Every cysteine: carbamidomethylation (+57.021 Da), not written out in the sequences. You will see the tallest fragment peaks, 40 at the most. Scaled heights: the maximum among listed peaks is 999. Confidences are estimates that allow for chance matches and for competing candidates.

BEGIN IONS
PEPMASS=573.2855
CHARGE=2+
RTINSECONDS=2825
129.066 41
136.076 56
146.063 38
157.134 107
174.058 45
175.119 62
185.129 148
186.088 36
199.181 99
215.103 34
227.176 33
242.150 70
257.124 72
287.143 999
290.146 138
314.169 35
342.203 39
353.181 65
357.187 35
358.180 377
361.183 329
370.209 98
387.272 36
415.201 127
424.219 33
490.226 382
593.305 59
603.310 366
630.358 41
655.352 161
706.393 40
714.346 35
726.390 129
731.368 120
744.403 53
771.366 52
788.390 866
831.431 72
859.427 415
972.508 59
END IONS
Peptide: [+42.0106]-MLAGQLEARD (very strong)
Chemical formula: C47H80N14O17S; Theoretical neutral mass: 1144.5547 Da; Precursor error: +1.6 ppm; Intensity explained: 83%; Cleavages seen: 8 of 9; Taxon: Homo sapiens
Peak labels: 129.066 is internal AG, 146.063 is a1, 157.134 is internal LA-CO, 174.058 is b1, 185.129 is internal LA, 186.088 is internal GQ, 242.150 is internal QL, 257.124 is internal AGQ, 287.143 is b2, 290.146 is y2, 314.169 is internal LEA, 357.187 is internal EAR, 358.180 is b3, 361.183 is y3, 370.209 is internal LAGQ, 415.201 is b4, 490.226 is y4, 603.310 is y5, 714.346 is y6-NH3, 731.368 is y6, 771.366 is y7-NH3, 788.390 is y7, 859.427 is y8, 972.508 is y9

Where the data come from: Taxonomy: Homo sapiens. Fragmented by HCD.